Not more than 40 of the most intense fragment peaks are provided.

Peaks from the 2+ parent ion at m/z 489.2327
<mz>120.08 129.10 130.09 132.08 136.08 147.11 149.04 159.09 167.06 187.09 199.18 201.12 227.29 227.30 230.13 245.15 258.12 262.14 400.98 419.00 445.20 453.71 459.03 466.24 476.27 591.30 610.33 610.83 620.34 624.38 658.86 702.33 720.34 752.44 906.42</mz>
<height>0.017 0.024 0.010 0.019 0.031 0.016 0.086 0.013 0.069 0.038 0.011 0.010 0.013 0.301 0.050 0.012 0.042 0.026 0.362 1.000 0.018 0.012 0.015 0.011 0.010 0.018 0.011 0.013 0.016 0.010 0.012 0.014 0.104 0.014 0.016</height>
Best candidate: AWEDTLDK 0.90
PTMs: none
Formula: C43H64N10O16
Precursor error: +0.7 ppm
Explained intensity: 15%
Bond coverage: 6 of 7
Source protein: Extracellular matrix protein 1 (ECM1, Q16610)
Residues: 361-368
Observed mass: 976.451 Da
Peak identities: 147.11 [y1], 262.14 [y2], 476.27 [y4], 591.30 [y5], 720.34 [y6], 906.42 [y7], 453.71 [y7++], 258.12 [b2], 129.10 [y1-H2O], 130.09 [y1-NH3], 702.33 [y6-H2O], 445.20 [y7-NH3++], 230.13 [a2], 159.09 [imm(W)]

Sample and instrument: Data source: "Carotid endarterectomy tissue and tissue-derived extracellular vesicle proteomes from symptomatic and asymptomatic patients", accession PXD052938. The sample material stems from Homo sapiens. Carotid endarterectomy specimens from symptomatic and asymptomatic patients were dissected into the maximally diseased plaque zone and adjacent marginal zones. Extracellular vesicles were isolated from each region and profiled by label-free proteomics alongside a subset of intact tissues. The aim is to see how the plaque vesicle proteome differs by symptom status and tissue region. Cleaved with trypsin. The spectra come from Orbitrap Exploris 480, and fragmentation was by HCD.